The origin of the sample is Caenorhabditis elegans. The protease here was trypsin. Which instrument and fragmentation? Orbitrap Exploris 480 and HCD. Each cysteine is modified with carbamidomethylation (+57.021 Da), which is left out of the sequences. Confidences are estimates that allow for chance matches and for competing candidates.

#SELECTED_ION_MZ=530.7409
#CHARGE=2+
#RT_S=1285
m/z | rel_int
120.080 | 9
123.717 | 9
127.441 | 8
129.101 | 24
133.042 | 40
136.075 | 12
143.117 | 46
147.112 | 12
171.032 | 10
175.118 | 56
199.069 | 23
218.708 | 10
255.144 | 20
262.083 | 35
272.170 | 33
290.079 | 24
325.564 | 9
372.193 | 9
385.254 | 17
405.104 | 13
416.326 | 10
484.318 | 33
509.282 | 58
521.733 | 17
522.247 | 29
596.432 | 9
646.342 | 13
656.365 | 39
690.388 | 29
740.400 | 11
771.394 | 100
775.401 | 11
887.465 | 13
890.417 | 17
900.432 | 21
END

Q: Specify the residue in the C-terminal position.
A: Arginine, i.e. R.

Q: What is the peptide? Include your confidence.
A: CEDGDVLPR (99%)

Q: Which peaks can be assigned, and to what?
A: 133.042 a(1)+; 175.118 y(1)+; 255.144 y(2)-NH3+; 262.083 a(2)+; 272.170 y(2)+; 290.079 b(2)+; 385.254 y(3)+; 405.104 b(3)+; 484.318 y(4)+; 521.733 prec-H2O++; 656.365 y(6)+; 771.394 y(7)+; 900.432 y(8)+

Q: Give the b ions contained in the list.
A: b2 and b3.

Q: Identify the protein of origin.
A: Cell surface receptor daf-1 (daf-1, P20792), residues 506 to 514.

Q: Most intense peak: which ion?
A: m/z 771.394 corresponds to y(7)+, i.e. the last 7 residues (DGDVLPR), charge 1+.

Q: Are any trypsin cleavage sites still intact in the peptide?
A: Count: 0.